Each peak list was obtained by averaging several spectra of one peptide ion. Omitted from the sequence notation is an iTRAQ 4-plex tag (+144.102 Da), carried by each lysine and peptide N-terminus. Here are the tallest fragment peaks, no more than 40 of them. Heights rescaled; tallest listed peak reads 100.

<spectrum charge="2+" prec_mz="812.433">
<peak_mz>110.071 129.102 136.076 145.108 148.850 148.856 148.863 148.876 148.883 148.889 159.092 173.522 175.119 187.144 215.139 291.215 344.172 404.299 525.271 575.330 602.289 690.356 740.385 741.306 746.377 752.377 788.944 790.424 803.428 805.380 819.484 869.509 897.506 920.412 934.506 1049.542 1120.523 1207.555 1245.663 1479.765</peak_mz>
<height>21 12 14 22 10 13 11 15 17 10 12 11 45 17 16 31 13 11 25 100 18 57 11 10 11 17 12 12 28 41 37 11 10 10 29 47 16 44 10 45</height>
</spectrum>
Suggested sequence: KSSIDDDLTWR
Est. probability: 0.99
Mods: only the fixed ones
Matched intensity: 63%
Backbone bonds with an ion: 7 of 10
Order taken from the database: S3-I4, L8-W10
Fragment matches: 145.11: intact tag; 159.09: imm W; 175.12: y1; 187.14: internal LT-CO; 215.14: internal LT; 344.17: y2-NH3; 525.27: b7++; 575.33: y4; 690.36: y5; 803.43: prec-H2O++; 805.38: y6; 819.48: b5; 920.41: y7; 934.51: b6; 1049.54: b7; 1120.52: y9; 1207.56: y10; 1245.66: b9-H2O

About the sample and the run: Taxon: Plasmodium falciparum. These are HCD spectra.